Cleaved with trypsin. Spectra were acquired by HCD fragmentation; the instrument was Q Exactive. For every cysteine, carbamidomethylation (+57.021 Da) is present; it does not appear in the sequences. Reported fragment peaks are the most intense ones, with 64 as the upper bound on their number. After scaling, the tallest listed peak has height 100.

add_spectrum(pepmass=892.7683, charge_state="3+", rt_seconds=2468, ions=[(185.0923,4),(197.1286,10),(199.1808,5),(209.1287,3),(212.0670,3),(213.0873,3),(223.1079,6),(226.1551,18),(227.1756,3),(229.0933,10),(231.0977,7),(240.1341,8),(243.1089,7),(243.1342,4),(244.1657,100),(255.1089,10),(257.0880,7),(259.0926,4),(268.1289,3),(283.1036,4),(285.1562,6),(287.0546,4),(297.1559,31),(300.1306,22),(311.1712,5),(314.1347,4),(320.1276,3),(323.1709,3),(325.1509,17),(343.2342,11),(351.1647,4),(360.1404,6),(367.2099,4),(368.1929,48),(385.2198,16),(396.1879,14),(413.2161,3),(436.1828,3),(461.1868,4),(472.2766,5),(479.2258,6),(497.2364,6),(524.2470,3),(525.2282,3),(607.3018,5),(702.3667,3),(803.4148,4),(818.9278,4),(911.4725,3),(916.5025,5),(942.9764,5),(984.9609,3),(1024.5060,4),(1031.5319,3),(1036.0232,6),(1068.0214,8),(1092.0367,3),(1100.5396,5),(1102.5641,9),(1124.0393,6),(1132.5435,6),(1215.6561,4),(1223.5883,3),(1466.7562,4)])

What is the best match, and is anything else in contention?
AGNGLESYTM(+15.99)AVNHLADLTTEEVPK
Match probability: 99%

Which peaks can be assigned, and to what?
y2 = 244.1657; b4 = 300.1306; y2-18 = 226.1551; a5 = 385.2198; b5-17 = 396.1879; y3 = 343.2342; internal-VP = 197.1286; internal-GNG = 229.0933; y10 = 1102.5641; y19^2 = 1068.0214; internal-TE = 231.0977; b3 = 243.1089; y20^2 = 1132.5435; internal-TEE = 360.1404; y19-64^2 = 1036.0232; internal-NGL = 285.1562; y20-17^2 = 1124.0393; y17^2 = 942.9764; y20-64^2 = 1100.5396; y8 = 916.5025; y4 = 472.2766; y15^2 = 818.9278; y11 = 1215.6561; internal-EE = 259.0926; internal-LE = 243.1342; y13 = 1466.7562; y18^2 = 1024.5060; internal-TTEE = 461.1868; y7 = 803.4148; b4-17 = 283.1036; internal-TM(+15.99)A = 320.1276; internal-TE-18 = 213.0873; b6-18 = 524.2470; y9 = 1031.5319; b5 = 413.2161; y6 = 702.3667; b6-17 = 525.2282

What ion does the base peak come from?
The peak at m/z 244.1657 belongs to y2, i.e. the last 2 residues (PK), charge 1+.